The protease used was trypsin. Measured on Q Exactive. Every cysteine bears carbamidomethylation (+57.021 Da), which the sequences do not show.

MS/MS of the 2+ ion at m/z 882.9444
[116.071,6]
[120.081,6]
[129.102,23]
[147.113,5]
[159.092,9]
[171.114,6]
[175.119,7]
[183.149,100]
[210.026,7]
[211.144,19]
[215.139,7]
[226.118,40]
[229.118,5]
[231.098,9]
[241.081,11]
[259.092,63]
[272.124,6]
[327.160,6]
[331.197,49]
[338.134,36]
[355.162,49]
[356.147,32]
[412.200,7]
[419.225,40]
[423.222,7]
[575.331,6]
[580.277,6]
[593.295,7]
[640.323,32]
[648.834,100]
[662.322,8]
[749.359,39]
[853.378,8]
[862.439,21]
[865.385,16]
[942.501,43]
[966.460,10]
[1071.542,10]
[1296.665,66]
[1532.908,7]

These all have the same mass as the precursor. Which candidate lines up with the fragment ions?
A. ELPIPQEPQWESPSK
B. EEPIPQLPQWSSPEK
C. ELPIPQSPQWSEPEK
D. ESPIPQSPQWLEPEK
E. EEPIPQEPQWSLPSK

E fits best. Looking at matched b and y ions, we get 2 for A, 6 for B, 1 for C, 1 for D and 9 for E.

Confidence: near certain, 99%
Marked peaks: 147.11 (y1) | 331.20 (y3) | 423.22 (y7++) | 942.50 (y8) | 1071.54 (y9) | 1296.67 (y11) | 648.83 (y11++) | 259.09 (b2) | 356.15 (b3) | 129.10 (y1-H2O) | 640.32 (y11-NH3++) | 241.08 (b2-H2O) | 338.13 (b3-H2O) | 231.10 (a2) | 183.15 (int. PI-CO) | 211.14 (int. PI) | 226.12 (int. PQ) | 355.16 (int. PQE) | 412.20 (int. PQW) | 580.28 (int. PQEPQ) | 159.09 (imm(W))